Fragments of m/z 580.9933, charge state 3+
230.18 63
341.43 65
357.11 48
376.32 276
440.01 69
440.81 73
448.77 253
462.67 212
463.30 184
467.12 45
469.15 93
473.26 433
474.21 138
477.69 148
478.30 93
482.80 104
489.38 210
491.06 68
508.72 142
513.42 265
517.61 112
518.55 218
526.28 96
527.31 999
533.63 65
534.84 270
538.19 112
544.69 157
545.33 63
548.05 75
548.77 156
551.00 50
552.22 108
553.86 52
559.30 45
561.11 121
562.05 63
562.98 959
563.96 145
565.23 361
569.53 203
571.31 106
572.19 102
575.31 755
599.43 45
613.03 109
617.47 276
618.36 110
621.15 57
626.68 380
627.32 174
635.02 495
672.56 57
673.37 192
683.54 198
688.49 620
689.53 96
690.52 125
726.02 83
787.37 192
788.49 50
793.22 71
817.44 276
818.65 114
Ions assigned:
376.32 y1
489.38 y2
617.47 y3
688.49 y4
817.44 y5
534.84 y7++
635.02 y9++
473.26 b2
673.37 b4
787.37 b5
462.67 b6++
527.31 b7++
562.98 b8++
626.68 b9++
553.86 b8-H2O++
683.54 b10++ or y10-H2O++
575.31 parent-H2O+++
474.21 b2 iso1
618.36 y3 iso1
689.53 y4 iso1
788.49 b5 iso1
Candidate peptides:
#1 K(+229.16)DAENHEAQLK(+229.16), 95%
#2 (+229.16)-KDAENHEAQLK(+229.16), 5%
Positional isomers that this scan does not fully resolve.
Modified residues: a TMT 6/10/11-plex tag on K1 and a TMT 6/10/11-plex tag on K11; Calculated mass: 1739.9572 Da; Share of listed intensity explained: 59%; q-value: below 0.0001; Protein: Nuclear migration protein nudC (NUDC, Q9Y266); Position in protein: 123-133; Precursor neutral mass: 1739.958 Da

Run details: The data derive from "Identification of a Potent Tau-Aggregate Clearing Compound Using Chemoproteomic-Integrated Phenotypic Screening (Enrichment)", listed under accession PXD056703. Organism(s): Homo sapiens. The digestion used trypsin. Fragmentation was carried out by CID, with Orbitrap Fusion Lumos as the instrument. Expect fragment mass errors of up to 0.5 m/z.